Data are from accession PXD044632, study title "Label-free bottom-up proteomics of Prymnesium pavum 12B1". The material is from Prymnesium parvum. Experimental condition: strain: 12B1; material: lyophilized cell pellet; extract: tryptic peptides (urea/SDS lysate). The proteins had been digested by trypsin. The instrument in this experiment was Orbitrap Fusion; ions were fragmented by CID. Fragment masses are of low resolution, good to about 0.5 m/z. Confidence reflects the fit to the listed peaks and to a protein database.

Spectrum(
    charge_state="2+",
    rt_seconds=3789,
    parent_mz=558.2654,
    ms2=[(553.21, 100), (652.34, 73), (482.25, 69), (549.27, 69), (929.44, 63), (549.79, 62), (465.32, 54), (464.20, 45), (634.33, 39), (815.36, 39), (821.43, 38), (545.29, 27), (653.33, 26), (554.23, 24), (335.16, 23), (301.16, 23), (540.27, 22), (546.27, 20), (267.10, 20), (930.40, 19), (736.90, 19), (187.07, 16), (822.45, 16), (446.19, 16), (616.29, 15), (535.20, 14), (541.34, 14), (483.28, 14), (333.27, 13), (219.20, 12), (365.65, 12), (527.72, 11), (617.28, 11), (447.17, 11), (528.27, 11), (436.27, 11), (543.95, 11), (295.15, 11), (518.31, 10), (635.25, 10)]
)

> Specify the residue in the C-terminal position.
Arginine, symbol R.

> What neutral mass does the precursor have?
First m/z − 1.00728, then × 2: 1114.516 Da.

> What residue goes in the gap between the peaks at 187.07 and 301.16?
Observed difference: 114.09. Matching residue: asparagine (N). Residue mass: 114.04.

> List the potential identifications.
SVNYVAFC[Carbamidomethyl]R (prob. 99%)

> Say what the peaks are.
187.07 (b2) | 301.16 (b3) | 335.16 (y2) | 436.27 (a4) | 446.19 (b4-H2O) | 464.20 (b4 or y3-H2O) | 465.32 (y7 2+) | 482.25 (y3) | 483.28 (y3 M+1) | 545.29 (b5-H2O) | 549.27 (precursor-H2O 2+) | 553.21 (y4) | 554.23 (y4 M+1) | 616.29 (b6-H2O) | 634.33 (b6) | 635.25 (b6 M+1) | 652.34 (y5) | 653.33 (y5 M+1) | 815.36 (y6) | 929.44 (y7) | 930.40 (y7 M+1)

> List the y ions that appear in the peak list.
y2, y3, y4, y5, y6 and y7.

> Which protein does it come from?
EF-hand domain-containing protein (AB1Y20_016585, A0AB34IBS7), residues 1019 to 1027.

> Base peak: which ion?
m/z 553.21 = y4; the last 4 residues (AFCR), charge 1+.